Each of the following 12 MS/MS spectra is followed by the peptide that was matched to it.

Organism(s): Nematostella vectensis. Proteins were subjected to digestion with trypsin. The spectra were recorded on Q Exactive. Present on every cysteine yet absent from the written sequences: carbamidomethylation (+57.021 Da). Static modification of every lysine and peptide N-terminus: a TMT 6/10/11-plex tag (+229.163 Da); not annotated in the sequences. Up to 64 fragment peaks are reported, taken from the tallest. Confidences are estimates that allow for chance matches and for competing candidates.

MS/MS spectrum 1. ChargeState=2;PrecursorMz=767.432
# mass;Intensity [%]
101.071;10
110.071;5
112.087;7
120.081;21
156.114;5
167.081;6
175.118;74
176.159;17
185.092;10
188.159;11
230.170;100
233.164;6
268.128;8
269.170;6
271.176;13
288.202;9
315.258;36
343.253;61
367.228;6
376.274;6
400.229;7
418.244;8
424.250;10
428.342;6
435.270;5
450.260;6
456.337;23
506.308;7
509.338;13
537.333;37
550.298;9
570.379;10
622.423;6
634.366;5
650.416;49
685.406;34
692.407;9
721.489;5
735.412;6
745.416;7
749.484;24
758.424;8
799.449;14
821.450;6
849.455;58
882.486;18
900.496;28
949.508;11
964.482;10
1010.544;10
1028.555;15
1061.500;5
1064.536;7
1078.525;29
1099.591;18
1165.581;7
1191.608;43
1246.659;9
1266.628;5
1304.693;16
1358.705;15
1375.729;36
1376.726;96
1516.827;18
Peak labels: y1 at 175.12 | y2 at 288.20 | y3 at 435.27 | y4 at 506.31 | y5 at 634.37 | y6 at 735.41 | y7 at 849.46 | y8 at 964.48 | y9 at 1078.53 | y10 at 1191.61 | b1 at 343.25 | b2 at 456.34 | b3 at 570.38 | b4 at 685.41 | b5 at 799.45 | b6 at 900.50 | b7 at 1028.56 | b8 at 1099.59 | b9 at 1246.66 | y2-NH3 at 271.18 | y3-NH3 at 418.24 | y9-NH3 at 1061.50 | b6-H2O at 882.49 | b7-H2O at 1010.54 | a1 at 315.26 | a2 at 428.34 | precursor-H2O++ at 758.42 | imm Q at 101.07 | imm R-NH3 at 112.09 | imm F at 120.08 | cleaved tag at 230.17
Possible sequences:
#1 LINDNTQAFLR 99%
Calculated monoisotopic mass: 1532.8514 Da
Bond coverage: 10 of 10
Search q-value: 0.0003
Protein's organism: Nematostella vectensis
Measured neutral mass: 1532.849 Da
Stretches of unproven order: none

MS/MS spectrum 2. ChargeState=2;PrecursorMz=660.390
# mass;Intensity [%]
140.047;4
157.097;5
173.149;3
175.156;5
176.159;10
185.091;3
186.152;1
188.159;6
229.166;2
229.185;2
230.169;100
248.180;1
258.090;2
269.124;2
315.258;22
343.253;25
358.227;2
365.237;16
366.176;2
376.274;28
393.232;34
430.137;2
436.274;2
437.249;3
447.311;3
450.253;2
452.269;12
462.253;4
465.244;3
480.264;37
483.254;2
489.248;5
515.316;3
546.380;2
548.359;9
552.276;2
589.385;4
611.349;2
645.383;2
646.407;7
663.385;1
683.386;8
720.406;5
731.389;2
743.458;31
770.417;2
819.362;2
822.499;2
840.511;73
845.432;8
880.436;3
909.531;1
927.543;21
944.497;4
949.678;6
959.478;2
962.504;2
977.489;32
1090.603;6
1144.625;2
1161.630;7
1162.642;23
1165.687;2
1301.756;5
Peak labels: y1 at 376.27 | y3 at 589.39 | y4 at 646.41 | y5 at 743.46 | y6 at 840.51 | y7 at 927.54 | b1 at 393.23 | b2 at 480.26 | b5 at 731.39 | b6 at 845.43 | b7 at 944.50 | y7-H2O at 909.53 | b2-H2O at 462.25 | a1 at 365.24 | a2 at 452.27 | int. SP-CO at 157.10 | int. SP at 185.09 | int. PGN at 269.12 | int. PPGN at 366.18 | int. PPGNV at 465.24 | cleaved tag at 230.17
Possible sequences:
#1 YSPPGNVK 99%
Calculated monoisotopic mass: 1318.7651 Da
Bond coverage: 7 of 7
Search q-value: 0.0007
Protein's organism: Nematostella vectensis
Measured neutral mass: 1318.765 Da
Stretches of unproven order: none

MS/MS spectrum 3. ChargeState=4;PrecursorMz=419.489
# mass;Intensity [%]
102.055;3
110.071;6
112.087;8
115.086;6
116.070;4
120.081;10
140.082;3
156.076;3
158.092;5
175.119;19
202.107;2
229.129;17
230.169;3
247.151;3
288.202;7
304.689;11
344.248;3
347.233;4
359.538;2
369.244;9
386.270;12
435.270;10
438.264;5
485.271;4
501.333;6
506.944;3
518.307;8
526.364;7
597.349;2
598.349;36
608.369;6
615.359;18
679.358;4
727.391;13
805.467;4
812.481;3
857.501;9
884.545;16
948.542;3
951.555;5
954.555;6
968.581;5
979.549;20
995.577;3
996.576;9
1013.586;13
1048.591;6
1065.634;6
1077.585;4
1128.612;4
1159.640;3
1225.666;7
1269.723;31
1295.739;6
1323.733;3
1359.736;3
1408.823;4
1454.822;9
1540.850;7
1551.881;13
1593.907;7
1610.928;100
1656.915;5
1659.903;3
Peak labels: y1 at 175.12 | y2 at 288.20 | y3 at 435.27 | y5 at 679.36 | y7 at 948.54 | y8 at 1077.59 | b1 at 386.27 | b3 at 598.35 | b4 at 727.39 | b6 at 996.58 | y1-NH3 at 158.09 | y4-CH4SO at 518.31 | y5-CH4SO at 615.36 | y7-CH4SO at 884.55 | y8-CH4SO at 1013.59 | y9-CH4SO at 1128.61 | y10-CH4SO at 1225.67 | b6-NH3 at 979.55 | b9-CH4SO at 1323.73 | a6 at 968.58 | imm E at 102.06 | imm R-NH3 at 112.09 | imm F at 120.08 | cleaved tag at 230.17
Possible sequences:
#1 RPDELRPM[Oxidation]FLR 99%
Calculated monoisotopic mass: 1673.9238 Da
Bond coverage: 7 of 10
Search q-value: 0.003
Protein's organism: Nematostella vectensis
Measured neutral mass: 1673.927 Da
Stretches of unproven order: P2-D3, L5-R6, P7-M8

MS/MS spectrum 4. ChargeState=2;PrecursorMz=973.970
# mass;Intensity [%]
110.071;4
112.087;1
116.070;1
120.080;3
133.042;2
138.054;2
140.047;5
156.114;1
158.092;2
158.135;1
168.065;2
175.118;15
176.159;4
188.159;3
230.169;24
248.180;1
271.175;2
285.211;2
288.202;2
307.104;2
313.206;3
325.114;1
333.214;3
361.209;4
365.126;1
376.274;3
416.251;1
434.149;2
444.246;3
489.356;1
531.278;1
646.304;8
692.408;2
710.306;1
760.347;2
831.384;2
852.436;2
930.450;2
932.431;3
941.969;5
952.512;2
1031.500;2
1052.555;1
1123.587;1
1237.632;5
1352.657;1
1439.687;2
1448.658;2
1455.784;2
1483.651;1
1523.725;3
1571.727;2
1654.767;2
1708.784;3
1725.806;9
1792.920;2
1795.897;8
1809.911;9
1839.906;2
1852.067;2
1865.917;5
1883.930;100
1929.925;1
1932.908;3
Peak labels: y1 at 175.12 | y2 at 288.20 | y6 at 692.41 | y7 at 852.44 | y9 at 1052.56 | y10 at 1123.59 | y11 at 1237.63 | y12 at 1352.66 | y13 at 1439.69 | b1 at 361.21 | b4 at 710.31 | y1-NH3 at 158.09 | y2-NH3 at 271.18 | b2-CH4SO at 444.25 | b3-CH4SO at 531.28 | b4-CH4SO at 646.30 | b5-CH4SO at 760.35 | b6-CH4SO at 831.38 | b7-CH4SO at 932.43 | b8-CH4SO at 1031.50 | a1 at 333.21 | precursor-CH4SO++ at 941.97 | imm R-NH3 at 112.09 | imm F at 120.08 | imm C(cam) at 133.04 | cleaved tag at 230.17
Possible sequences:
#1 MM[Oxidation]SDNATVCGFSILR 95%
#2 M[Oxidation]MSDNATVCGFSILR 5%
Positional isomers that this scan does not fully resolve.
Calculated monoisotopic mass: 1945.9263 Da
Bond coverage: 10 of 14
Protein's organism: Nematostella vectensis
Measured neutral mass: 1945.925 Da
Stretches of unproven order: T7-V8, G10-I13

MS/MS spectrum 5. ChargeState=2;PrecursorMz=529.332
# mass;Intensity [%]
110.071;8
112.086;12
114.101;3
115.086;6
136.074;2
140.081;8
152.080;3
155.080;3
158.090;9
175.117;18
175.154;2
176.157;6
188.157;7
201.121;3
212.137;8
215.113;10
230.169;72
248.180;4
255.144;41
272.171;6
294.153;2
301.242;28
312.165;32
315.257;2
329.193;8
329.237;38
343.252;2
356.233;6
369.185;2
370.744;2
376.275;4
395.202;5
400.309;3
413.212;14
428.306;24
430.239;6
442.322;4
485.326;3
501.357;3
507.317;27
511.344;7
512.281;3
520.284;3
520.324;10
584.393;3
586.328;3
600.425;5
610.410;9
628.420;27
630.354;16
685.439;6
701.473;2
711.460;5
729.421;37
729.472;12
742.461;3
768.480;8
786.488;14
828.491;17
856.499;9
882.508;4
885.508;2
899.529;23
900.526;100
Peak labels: y1 at 175.12 | y2 at 272.17 | y3 at 329.19 | y4 at 430.24 | y6 at 630.35 | y7 at 729.42 | b1 at 329.24 | b2 at 428.31 | b4 at 628.42 | b5 at 729.47 | b6 at 786.49 | y1-NH3 at 158.09 | y2-NH3 at 255.14 | y3-NH3 at 312.17 | y4-NH3 at 413.21 | y5-NH3 at 512.28 | b3-H2O at 511.34 | b4-H2O at 610.41 | b5-H2O at 711.46 | b6-H2O at 768.48 | a1 at 301.24 | a2 at 400.31 | a3 at 501.36 | a4 at 600.43 | a5 at 701.47 | precursor-H2O++ at 520.32 | int. GP at 155.08 | int. VT at 201.12 | imm R-NH3 at 112.09 | cleaved tag at 230.17
Possible sequences:
#1 VVTVTGPR 99%
Calculated monoisotopic mass: 1056.6494 Da
Bond coverage: 6 of 7
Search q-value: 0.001
Protein's organism: Nematostella vectensis
Measured neutral mass: 1056.649 Da
Stretches of unproven order: T3-V4

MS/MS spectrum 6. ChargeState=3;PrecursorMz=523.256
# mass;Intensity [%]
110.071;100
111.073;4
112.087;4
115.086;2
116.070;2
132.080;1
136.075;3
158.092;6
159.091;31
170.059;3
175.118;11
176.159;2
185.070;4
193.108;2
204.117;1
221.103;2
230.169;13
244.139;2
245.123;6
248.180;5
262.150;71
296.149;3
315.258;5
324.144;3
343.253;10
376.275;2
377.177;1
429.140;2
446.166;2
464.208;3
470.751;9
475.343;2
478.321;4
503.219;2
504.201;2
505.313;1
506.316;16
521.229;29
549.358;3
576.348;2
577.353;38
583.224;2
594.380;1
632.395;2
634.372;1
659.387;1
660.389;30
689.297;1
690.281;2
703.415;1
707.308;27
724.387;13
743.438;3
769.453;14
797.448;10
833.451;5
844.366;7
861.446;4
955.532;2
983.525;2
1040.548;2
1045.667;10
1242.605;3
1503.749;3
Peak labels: y1 at 175.12 | y2 at 262.15 | y3 at 377.18 | y4 at 464.21 | y5 at 521.23 | y6 at 707.31 | y7 at 844.37 | b1 at 343.25 | b2 at 506.32 | b3 at 577.35 | b4 at 724.39 | b5 at 861.45 | y1-NH3 at 158.09 | y2-H2O at 244.14 | y2-NH3 at 245.12 | y5-H2O at 503.22 | y5-NH3 at 504.20 | y6-H2O at 689.30 | y6-NH3 at 690.28 | b4-CH4SO at 660.39 | b5-CH4SO at 797.45 | b6-CH4SO at 983.53 | b7-CH4SO at 1040.55 | b9-CH4SO at 1242.61 | a1 at 315.26 | a2 at 478.32 | a3 at 549.36 | a5 at 833.45 | int. HW-CO at 296.15 | int. HW at 324.14 | int. WGSD at 446.17 | imm H at 110.07 | imm R-NH3 at 112.09 | imm Y at 136.08 | imm W at 159.09 | cleaved tag at 230.17 | imm H isotope at 111.07
Possible sequences:
#1 IYAM[Oxidation]HWGSDSR 99%
Calculated monoisotopic mass: 1566.7452 Da
Bond coverage: 10 of 10
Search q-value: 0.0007
Protein's organism: Nematostella vectensis
Measured neutral mass: 1566.746 Da
Stretches of unproven order: none

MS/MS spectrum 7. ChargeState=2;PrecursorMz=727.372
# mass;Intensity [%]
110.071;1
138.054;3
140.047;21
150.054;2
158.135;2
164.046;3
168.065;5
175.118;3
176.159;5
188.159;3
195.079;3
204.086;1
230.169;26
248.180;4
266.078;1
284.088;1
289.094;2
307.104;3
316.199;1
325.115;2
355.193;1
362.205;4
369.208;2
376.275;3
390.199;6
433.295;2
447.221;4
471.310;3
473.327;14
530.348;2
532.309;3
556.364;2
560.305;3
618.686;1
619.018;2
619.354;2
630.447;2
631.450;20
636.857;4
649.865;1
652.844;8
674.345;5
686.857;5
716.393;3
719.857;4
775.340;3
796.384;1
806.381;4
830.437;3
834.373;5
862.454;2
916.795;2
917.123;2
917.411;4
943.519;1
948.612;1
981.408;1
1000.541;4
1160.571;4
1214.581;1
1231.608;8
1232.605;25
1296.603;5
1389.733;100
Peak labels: y1 at 376.28 | y2 at 473.33 | b1 at 390.20 | b2 at 447.22 | b3 at 560.31 | b4 at 674.35 | b5 at 834.37 | b6 at 981.41 | y3-CH4SO at 556.36 | y4-CH4SO at 716.39 | y5-CH4SO at 830.44 | y6-CH4SO at 943.52 | y7-CH4SO at 1000.54 | b6-CH4SO at 917.41 | a1 at 362.21 | a3 at 532.31 | a5 at 806.38 | cleaved tag at 230.17
Possible sequences:
#1 CGLNCM[Oxidation]PK 90%
Calculated monoisotopic mass: 1452.7293 Da
Bond coverage: 7 of 7
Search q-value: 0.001
Protein's organism: Nematostella vectensis
Measured neutral mass: 1452.729 Da
Stretches of unproven order: none

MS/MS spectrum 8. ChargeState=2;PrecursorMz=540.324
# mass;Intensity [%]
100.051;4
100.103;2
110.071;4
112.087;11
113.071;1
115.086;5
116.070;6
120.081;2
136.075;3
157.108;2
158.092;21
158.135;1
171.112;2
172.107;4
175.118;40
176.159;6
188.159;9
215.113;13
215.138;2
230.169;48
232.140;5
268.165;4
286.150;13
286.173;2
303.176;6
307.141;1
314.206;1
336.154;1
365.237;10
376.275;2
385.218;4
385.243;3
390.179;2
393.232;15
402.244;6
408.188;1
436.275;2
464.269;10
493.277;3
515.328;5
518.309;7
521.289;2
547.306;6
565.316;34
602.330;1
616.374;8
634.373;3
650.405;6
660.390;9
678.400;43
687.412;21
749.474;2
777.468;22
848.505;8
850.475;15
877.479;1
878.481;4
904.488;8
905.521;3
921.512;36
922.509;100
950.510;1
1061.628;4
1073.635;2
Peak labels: y1 at 175.12 | y2 at 232.14 | y3 at 303.18 | y4 at 402.24 | y5 at 515.33 | y6 at 616.37 | y7 at 687.41 | b1 at 393.23 | b2 at 464.27 | b3 at 565.32 | b4 at 678.40 | b5 at 777.47 | b6 at 848.51 | b7 at 905.52 | y1-H2O at 157.11 | y1-NH3 at 158.09 | y2-NH3 at 215.11 | y3-NH3 at 286.15 | y4-NH3 at 385.22 | b3-H2O at 547.31 | b4-H2O at 660.39 | a1 at 365.24 | a2 at 436.28 | a4 at 650.41 | a5 at 749.47 | int. VA at 171.11 | int. TI at 215.14 | int. ATI-H2O at 268.17 | int. ATI at 286.17 | int. TIV at 314.21 | int. ATIV at 385.24 | imm R-NH3 at 112.09 | imm Y at 136.08 | cleaved tag at 230.17
Possible sequences:
#1 YATIVAGR 99%
Calculated monoisotopic mass: 1078.6338 Da
Bond coverage: 7 of 7
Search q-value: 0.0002
Protein's organism: Nematostella vectensis
Measured neutral mass: 1078.633 Da
Stretches of unproven order: none

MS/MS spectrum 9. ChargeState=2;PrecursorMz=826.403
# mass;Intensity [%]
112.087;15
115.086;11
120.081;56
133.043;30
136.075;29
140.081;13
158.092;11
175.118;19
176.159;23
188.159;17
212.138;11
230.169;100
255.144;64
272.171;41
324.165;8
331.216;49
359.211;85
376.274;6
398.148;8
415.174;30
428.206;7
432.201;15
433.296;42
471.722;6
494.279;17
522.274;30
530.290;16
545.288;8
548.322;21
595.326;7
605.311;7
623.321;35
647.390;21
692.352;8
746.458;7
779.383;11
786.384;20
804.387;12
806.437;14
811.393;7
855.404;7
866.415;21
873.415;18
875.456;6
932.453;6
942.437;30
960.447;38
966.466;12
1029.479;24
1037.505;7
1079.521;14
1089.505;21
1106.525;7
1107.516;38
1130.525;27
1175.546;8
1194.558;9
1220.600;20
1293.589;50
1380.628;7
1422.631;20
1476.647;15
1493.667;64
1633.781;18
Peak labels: y1 at 175.12 | y2 at 272.17 | y3 at 432.20 | y4 at 545.29 | y5 at 692.35 | y6 at 779.38 | y7 at 866.42 | y8 at 1029.48 | y9 at 1130.53 | y10 at 1293.59 | b1 at 359.21 | b2 at 522.27 | b3 at 623.32 | b4 at 786.38 | b5 at 873.42 | b6 at 960.45 | b7 at 1107.52 | b8 at 1220.60 | b9 at 1380.63 | y1-NH3 at 158.09 | y2-NH3 at 255.14 | y3-NH3 at 415.17 | b3-H2O at 605.31 | b5-H2O at 855.40 | b6-H2O at 942.44 | b7-H2O at 1089.51 | a1 at 331.22 | a2 at 494.28 | a3 at 595.33 | a6 at 932.45 | a7 at 1079.52 | imm R-NH3 at 112.09 | imm F at 120.08 | imm C(cam) at 133.04 | imm Y at 136.08 | cleaved tag at 230.17
Possible sequences:
#1 EYTYSSFICPR 99%
Calculated monoisotopic mass: 1650.7915 Da
Bond coverage: 10 of 10
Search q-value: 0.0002
Protein's organism: Nematostella vectensis
Measured neutral mass: 1650.791 Da
Stretches of unproven order: none

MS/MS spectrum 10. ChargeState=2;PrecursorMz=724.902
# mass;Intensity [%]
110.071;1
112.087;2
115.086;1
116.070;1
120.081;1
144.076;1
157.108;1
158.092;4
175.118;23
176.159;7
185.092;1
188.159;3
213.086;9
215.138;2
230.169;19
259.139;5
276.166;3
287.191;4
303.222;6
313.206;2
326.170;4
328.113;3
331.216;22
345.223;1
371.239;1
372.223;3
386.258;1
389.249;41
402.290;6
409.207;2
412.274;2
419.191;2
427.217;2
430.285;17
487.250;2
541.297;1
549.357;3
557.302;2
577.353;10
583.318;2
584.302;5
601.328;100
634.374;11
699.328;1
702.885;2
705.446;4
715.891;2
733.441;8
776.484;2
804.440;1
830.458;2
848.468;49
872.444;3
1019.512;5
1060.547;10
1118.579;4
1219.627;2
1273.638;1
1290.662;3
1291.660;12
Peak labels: y1 at 175.12 | y2 at 276.17 | y3 at 389.25 | y5 at 601.33 | y8 at 872.44 | y9 at 1019.51 | y10 at 1118.58 | b1 at 331.22 | b2 at 430.29 | b3 at 577.35 | b4 at 634.37 | b5 at 733.44 | b6 at 848.47 | b8 at 1060.55 | y1-H2O at 157.11 | y1-NH3 at 158.09 | y2-NH3 at 259.14 | y3-H2O at 371.24 | y3-NH3 at 372.22 | y4-NH3 at 487.25 | y5-H2O at 583.32 | y5-NH3 at 584.30 | y6-NH3 at 699.33 | b2-H2O at 412.27 | b6-H2O at 830.46 | a1 at 303.22 | a2 at 402.29 | a3 at 549.36 | a5 at 705.45 | precursor-H2O++ at 715.89 | int. DP-CO at 185.09 | int. DP at 213.09 | int. LT at 215.14 | int. PDL at 326.17 | int. DPD at 328.11 | int. FGVD at 419.19 | int. PDLT at 427.22 | imm R-NH3 at 112.09 | imm F at 120.08 | cleaved tag at 230.17
Possible sequences:
#1 TVFGVDPDLTR 99%
Calculated monoisotopic mass: 1447.7874 Da
Bond coverage: 9 of 10
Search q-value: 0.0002
Protein's organism: Nematostella vectensis
Measured neutral mass: 1447.789 Da
Stretches of unproven order: P7-D8

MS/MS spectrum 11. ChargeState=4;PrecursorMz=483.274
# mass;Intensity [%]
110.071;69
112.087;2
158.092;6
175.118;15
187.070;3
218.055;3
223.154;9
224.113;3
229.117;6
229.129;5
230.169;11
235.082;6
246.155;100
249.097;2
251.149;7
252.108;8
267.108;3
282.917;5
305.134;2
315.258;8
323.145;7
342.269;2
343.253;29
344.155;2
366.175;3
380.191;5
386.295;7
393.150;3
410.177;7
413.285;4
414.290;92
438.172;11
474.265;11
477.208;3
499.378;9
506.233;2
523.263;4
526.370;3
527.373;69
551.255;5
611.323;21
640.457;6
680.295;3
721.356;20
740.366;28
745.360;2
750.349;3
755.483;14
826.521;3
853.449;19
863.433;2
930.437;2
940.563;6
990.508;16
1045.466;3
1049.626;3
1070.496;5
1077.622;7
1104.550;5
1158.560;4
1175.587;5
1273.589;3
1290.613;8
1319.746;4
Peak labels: y1 at 175.12 | y2 at 246.16 | y4 at 474.27 | y5 at 611.32 | y6 at 740.37 | y7 at 853.45 | y8 at 990.51 | y9 at 1104.55 | y10 at 1175.59 | y11 at 1290.61 | b1 at 343.25 | b2 at 414.29 | b3 at 527.37 | b4 at 640.46 | b5 at 755.48 | b6 at 826.52 | b7 at 940.56 | b8 at 1077.62 | b10 at 1319.75 | y1-NH3 at 158.09 | y2-NH3 at 229.13 | y3-NH3 at 344.16 | y10-NH3 at 1158.56 | y11-NH3 at 1273.59 | a1 at 315.26 | a2 at 386.30 | a3 at 499.38 | a8 at 1049.63 | int. DA at 187.07 | int. HI-CO at 223.15 | int. NH-CO at 224.11 | int. LD at 229.12 | int. EH-H2O at 249.10 | int. HI at 251.15 | int. NH at 252.11 | int. EH at 267.11 | int. ANH at 323.15 | int. HID at 366.18 | int. HIE at 380.19 | int. DANH at 438.17 | imm H at 110.07 | imm R-NH3 at 112.09 | cleaved tag at 230.17
Possible sequences:
#1 IALLDANHIEHIDAR 99%
Calculated monoisotopic mass: 1929.0635 Da
Bond coverage: 13 of 14
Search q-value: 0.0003
Protein's organism: Nematostella vectensis
Measured neutral mass: 1929.067 Da
Stretches of unproven order: I12-D13

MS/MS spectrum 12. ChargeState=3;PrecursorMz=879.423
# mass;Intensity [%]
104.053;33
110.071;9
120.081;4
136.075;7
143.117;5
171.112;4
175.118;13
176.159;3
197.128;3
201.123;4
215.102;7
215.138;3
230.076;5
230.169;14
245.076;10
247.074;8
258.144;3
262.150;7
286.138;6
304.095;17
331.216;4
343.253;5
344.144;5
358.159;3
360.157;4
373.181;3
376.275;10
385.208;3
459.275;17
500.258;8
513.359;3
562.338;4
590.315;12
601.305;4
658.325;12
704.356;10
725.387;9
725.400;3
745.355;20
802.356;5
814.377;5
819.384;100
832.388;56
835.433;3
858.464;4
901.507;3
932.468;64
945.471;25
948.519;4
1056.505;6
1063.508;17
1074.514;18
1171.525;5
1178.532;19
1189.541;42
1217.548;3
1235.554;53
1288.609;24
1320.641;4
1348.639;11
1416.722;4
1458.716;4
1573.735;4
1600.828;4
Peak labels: y1 at 175.12 | y2 at 262.15 | y4 at 500.26 | y5 at 601.31 | y6 at 658.33 | y7 at 745.36 | y7++ at 373.18 | y8 at 832.39 | y9 at 945.47 | y10 at 1074.51 | y11 at 1189.54 | y12 at 1288.61 | y14 at 1458.72 | y15 at 1573.74 | b1 at 331.22 | b2 at 459.28 | b3 at 590.32 | b4 at 704.36 | b5 at 819.38 | b6 at 932.47 | b7 at 1063.51 | b8 at 1178.53 | b9 at 1235.55 | b10 at 1348.64 | y8-H2O at 814.38 | y10-H2O at 1056.51 | y11-H2O at 1171.53 | b5-NH3 at 802.36 | b9-H2O at 1217.55 | a10 at 1320.64 | int. GL-CO at 143.12 | int. GL at 171.11 | int. LS at 201.12 | int. VD at 215.10 | int. ND at 230.08 | int. DE at 245.08 | int. MD at 247.07 | int. DGL at 286.14 | int. MDG at 304.10 | int. VDE at 344.14 | int. DEL at 358.16 | int. DLM at 360.16 | int. DGLV at 385.21 | imm M at 104.05 | imm H at 110.07 | cleaved tag at 230.17
Possible sequences:
#1 TQMNDLMDGLVDELSSGTHTSR 99%
Calculated monoisotopic mass: 2635.2421 Da
Bond coverage: 20 of 21
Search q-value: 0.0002
Protein's organism: Nematostella vectensis
Measured neutral mass: 2635.247 Da
Stretches of unproven order: H19-T20